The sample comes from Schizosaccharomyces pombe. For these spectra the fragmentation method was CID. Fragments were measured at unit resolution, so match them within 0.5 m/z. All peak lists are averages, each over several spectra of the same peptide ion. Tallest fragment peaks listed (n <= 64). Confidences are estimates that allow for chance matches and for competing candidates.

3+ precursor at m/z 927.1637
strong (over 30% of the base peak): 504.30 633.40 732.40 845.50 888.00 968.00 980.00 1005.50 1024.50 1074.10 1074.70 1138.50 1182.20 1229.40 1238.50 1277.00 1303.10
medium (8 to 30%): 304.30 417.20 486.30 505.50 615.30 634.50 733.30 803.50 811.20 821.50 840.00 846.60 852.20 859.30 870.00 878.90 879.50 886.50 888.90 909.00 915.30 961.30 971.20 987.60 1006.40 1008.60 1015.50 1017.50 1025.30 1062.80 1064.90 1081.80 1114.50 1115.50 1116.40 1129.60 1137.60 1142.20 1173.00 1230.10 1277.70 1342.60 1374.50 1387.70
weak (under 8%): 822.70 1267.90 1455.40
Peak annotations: y2 304.30, y3 417.20, y4 504.30, y5 633.40, y6 732.40, y7 845.50, y8 1008.60, y9 1137.60, y11 1387.70, y14^2 859.30, y15^2 888.00, y17^2 980.00, y20^2 1115.50, y23^2 1277.00, b8 821.50, b10 1005.50, b11 1062.80, b17^2 886.50, b18^2 968.00, b19^2 1024.50, b20^2 1074.10, b21^2 1138.50, b22^2 1182.20, b23^2 1238.50, b24^2 1303.10, y4-H2O 486.30, y5-H2O 615.30, y17-H2O^2 971.20, b8-H2O 803.50, b10-H2O 987.60, b21-H2O^2 1129.60, y5+i 634.50, y6+i 733.30, y7+i 846.60, b10+i 1006.40
Rank 1: ILPLLGTIIAGDSQSYEYLVESIER
P(correct): 0.99
Mods: none | Chemical formula: C126H203N29O41 | Matched intensity: 72% | Cleavages seen: 15 of 24 | Protein: 2-methoxy-6-polyprenyl-1,4-benzoquinol methylase, mitochondrial (coq5, P87230) | Species: Schizosaccharomyces pombe | Residues whose order the peaks leave open: P3-L5, G6-I8, I9-A10, D12-Q14, S15-Y16